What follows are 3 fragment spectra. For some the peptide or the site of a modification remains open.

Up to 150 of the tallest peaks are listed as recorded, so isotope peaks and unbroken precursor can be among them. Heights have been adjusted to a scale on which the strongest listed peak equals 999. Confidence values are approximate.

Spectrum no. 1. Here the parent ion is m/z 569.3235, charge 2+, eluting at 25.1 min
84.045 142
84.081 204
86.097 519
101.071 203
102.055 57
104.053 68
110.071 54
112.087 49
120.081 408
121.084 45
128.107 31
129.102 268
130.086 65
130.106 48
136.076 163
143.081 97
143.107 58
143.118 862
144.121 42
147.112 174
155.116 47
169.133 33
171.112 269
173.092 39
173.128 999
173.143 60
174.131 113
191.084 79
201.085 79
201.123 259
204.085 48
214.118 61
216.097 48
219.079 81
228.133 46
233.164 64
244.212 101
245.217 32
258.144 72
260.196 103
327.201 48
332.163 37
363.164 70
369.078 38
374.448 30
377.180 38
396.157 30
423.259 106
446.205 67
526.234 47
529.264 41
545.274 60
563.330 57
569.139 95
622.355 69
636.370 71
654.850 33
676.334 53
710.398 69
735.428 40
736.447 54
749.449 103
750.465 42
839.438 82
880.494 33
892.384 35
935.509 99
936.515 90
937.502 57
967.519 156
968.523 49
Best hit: AVSMLNVYLK, 90%
PTMs: none
Matched intensity: 44%
Taxon: Homo sapiens
Measured neutral mass: 1136.632 Da
Marked peaks: 84.081: imm K-NH3; 86.097: imm L/I; 104.053: imm M; 129.102: y1-H2O; 130.086: y1-NH3; 130.106: y1-H2O M+1; 136.076: imm Y; 143.118: a2; 144.121: a2 M+1; 147.112: y1; 171.112: b2; 258.144: b3; 260.196: y2; 327.201: LNV internal; 332.163: SML internal; 377.180: NVY internal; 423.259: y3; 446.205: SMLN internal; 636.370: y5; 749.449: y6; 880.494: y7; 967.519: y8; 968.523: y8 M+1

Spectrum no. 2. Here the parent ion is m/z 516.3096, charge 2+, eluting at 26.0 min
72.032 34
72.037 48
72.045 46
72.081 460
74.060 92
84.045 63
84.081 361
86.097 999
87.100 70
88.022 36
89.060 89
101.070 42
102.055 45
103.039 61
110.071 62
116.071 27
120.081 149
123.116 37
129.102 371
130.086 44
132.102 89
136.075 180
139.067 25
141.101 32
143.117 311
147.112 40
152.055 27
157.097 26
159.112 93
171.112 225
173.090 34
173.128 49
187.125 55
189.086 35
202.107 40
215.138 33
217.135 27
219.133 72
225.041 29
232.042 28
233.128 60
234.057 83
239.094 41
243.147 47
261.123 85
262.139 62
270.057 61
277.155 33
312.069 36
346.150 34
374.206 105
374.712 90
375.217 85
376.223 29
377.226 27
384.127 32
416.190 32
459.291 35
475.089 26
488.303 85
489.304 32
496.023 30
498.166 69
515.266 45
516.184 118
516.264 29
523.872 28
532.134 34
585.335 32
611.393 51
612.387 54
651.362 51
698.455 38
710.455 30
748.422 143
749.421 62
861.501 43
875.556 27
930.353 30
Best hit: AVLPYLLDK, 99%
PTMs: none
Matched intensity: 57%
Taxon: Homo sapiens
Measured neutral mass: 1030.605 Da
Marked peaks: 72.081: imm V; 84.081: imm K-NH3; 86.097: imm L/I; 87.100: imm L/I M+1; 129.102: y1-H2O; 130.086: y1-NH3; 136.075: imm Y; 143.117: a2; 147.112: y1; 171.112: b2; 233.128: PY-CO internal; 261.123: PY internal; 262.139: y2; 277.155: YL internal; 374.206: LPY internal; 488.303: y4; 489.304: y4 M+1; 748.422: y6; 749.421: y6 M+1; 861.501: y7

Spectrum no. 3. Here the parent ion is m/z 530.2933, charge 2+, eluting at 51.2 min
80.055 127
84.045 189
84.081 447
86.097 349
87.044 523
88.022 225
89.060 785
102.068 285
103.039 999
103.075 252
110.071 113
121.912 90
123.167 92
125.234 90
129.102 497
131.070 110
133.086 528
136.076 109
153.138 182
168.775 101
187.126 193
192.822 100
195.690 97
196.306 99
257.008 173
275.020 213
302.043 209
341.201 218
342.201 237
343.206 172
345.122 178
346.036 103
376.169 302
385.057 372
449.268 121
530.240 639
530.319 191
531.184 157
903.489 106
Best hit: no confident match
Measured neutral mass: 1058.572 Da

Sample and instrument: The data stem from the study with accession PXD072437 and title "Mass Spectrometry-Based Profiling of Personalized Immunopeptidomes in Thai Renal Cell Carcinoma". The sample was obtained from Homo sapiens. Immunopeptidomes of renal cell carcinoma tumours from 13 patients were profiled to find tumour-specific HLA class I ligands and neoantigens. Patient exome sequencing gave personalised protein databases. Peptides were identified by database search and de novo sequencing, and each tumour's peptides were fractionated and run as a fraction series. Tissue pulverised and lysed; HLA class I complexes immunopurified with W6/32 antibody on Protein G; peptides eluted in 10% acetic acid; offline RP-HPLC into 11 pooled fractions; nano LC-MS/MS on Q Exactive, label-free. Sample conditions: material: kidney tumour tissue; clinical group: renal cell carcinoma; extract: HLA class I immunopeptides (W6/32 immunoprecipitation); fraction: 6. The peptides went into the measurement without being digested by a protease. Source instrument: Q Exactive HF.